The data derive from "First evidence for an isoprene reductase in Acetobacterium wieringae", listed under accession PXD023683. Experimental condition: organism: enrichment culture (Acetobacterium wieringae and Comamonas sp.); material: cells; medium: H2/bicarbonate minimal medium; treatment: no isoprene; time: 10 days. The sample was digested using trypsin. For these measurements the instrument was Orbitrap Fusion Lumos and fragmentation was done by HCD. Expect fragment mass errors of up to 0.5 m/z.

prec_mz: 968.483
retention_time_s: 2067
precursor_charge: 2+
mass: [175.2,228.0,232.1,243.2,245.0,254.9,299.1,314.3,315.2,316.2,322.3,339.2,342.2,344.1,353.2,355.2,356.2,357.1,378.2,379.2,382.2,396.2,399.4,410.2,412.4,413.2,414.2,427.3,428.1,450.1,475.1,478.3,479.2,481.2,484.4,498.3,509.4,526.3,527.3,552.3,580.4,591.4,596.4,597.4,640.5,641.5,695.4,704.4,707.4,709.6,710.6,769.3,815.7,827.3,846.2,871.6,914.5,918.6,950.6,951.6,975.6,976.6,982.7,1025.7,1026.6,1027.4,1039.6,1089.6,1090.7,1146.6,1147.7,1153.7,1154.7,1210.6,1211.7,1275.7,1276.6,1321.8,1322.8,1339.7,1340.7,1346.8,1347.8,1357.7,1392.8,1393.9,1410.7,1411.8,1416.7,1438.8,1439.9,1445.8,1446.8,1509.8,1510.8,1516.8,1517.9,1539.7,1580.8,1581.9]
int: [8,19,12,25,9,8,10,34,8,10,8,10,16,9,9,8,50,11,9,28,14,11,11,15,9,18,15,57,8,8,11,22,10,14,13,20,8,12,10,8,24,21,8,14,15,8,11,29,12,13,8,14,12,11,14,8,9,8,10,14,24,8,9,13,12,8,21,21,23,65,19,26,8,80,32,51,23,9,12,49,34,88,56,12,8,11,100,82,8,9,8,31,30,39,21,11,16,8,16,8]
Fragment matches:
m/z 175.2: y1
m/z 232.1: y2
m/z 379.2: y3
m/z 478.3: y4
m/z 591.4: y5
m/z 704.4: y6
m/z 1039.6: y9
m/z 1153.7: y10
m/z 1210.6: y11
m/z 1339.7: y12
m/z 1410.7: y13
m/z 1509.8: y14
m/z 1580.8: y15
m/z 228.0: b2
m/z 356.2: b3
m/z 427.3: b4
m/z 526.3: b5
m/z 597.4: b6
m/z 339.2: b3-NH3
m/z 410.2: b4-NH3
m/z 509.4: b5-NH3
m/z 580.4: b6-NH3
m/z 1539.7: b15-H2O
m/z 399.4: a4
m/z 498.3: a5
m/z 357.1: b3 13C
m/z 428.1: b4 13C
m/z 1154.7: y10 13C
m/z 1211.7: y11 13C
m/z 1340.7: y12 13C
m/z 1411.8: y13 13C
m/z 1510.8: y14 13C
m/z 1581.9: y15 13C
Top candidate: LNQAVAEGNGYDLLVM[+15.9949]GR
ID confidence: 99%
Other possibilities: none
Monoisotopic mass: 1934.9520 Da; Intensity explained: 46%; Cleavages seen: 14 of 17; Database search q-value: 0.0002; Order taken from the database: L1-N2, G10-D12